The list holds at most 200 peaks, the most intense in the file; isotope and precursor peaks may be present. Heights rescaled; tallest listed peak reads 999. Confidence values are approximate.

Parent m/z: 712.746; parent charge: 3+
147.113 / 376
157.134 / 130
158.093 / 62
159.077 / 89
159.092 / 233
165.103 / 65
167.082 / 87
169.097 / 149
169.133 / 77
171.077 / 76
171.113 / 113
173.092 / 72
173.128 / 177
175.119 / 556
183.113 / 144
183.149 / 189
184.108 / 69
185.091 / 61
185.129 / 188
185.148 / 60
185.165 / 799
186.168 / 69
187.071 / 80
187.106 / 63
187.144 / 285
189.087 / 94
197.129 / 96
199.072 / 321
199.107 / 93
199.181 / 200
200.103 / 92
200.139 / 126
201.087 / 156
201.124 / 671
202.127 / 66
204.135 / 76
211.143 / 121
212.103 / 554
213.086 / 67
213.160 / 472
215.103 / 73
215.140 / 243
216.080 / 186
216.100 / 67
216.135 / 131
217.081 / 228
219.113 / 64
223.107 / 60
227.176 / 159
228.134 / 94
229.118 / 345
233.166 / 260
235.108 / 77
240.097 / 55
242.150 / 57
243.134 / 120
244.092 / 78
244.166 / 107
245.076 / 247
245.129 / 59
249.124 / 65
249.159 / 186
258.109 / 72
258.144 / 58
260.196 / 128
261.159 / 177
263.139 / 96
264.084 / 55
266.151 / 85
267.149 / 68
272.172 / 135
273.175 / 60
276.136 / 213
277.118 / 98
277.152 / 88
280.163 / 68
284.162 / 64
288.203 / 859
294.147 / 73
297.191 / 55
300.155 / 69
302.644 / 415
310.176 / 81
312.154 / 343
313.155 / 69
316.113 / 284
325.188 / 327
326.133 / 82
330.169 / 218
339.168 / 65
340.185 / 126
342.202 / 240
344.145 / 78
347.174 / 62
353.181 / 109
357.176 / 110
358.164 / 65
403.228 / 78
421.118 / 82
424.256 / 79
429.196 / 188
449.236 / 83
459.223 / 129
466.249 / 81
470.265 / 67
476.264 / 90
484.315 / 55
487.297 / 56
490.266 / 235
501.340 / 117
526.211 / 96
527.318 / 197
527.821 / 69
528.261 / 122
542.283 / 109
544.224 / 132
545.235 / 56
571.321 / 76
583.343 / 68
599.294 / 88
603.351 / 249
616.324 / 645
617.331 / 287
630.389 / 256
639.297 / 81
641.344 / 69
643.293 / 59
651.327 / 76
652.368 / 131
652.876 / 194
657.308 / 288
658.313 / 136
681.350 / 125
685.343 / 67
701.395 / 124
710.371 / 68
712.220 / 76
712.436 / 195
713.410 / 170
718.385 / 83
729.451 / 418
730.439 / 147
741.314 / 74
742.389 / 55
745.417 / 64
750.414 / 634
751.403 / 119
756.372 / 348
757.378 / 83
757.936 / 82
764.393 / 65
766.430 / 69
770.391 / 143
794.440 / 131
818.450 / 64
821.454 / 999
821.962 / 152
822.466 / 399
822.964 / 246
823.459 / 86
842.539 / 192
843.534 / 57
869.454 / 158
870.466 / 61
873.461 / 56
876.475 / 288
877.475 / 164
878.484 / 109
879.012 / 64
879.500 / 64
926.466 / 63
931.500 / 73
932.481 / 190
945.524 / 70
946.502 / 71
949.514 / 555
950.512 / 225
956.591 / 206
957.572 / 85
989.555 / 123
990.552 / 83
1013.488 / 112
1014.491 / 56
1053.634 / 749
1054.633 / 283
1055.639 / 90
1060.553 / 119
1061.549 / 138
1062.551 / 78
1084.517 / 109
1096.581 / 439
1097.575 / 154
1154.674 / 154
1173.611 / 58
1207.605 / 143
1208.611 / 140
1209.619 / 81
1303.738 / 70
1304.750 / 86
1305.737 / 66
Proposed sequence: IVEVDEALLTPNIVEQLLK (confidence 0.99)
Monoisotopic mass: 2135.2089 Da
Intensity explained: 22%
Cleavages seen: 15 of 18
Protein match: Diaphanous (EmuJ_000858900, A0A068Y891)
Position in protein: 697-715
Organism: Echinococcus multilocularis
Residues whose order the peaks leave open: I1-V2, V4-E6
What each peak is: y1 at 147.113; a2 at 185.165; a2 M+1 at 186.168; y3²⁺ at 187.144; b2 at 213.160; y2 at 260.196; DEA internal at 316.113; PNI internal at 325.188; EVD-H2O internal at 326.133; VEQ-H2O internal at 339.168; b3 at 342.202; EVD internal at 344.145; VEQ internal at 357.176; PNIV internal at 424.256; DEAL internal at 429.196; y4-NH3 at 484.315; y4 at 501.340; y9²⁺ at 527.318; y9²⁺ M+1 at 527.821; y5 at 630.389; b6 at 685.343; y6 at 729.451; b7 at 756.372; b7 M+1 at 757.378; y7 at 842.539; b8 at 869.454; y8 at 956.591; y9 at 1053.634; y9 M+1 at 1054.633; y9 M+2 at 1055.639; y10 at 1154.674
Further peaks fit a co-eluting peptide: ESLFQAFLSDLR [z=2] - y1 at 175.119; b2 at 217.081; y2 at 288.203; y3 at 403.228; y6 at 750.414; y7 at 821.454; y8 at 949.514; y9 at 1096.581

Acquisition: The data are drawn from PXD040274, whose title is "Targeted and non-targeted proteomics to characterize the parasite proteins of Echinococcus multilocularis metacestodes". The material is from Echinococcus multilocularis. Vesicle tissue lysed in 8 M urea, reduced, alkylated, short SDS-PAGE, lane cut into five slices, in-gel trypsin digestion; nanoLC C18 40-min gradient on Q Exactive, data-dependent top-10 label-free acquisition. Sample details: material: metacestode vesicle tissue; method: nanoLC C18, Q Exactive, data-dependent label-free. Proteins were proteolysed with trypsin. MS/MS fragmentation: HCD.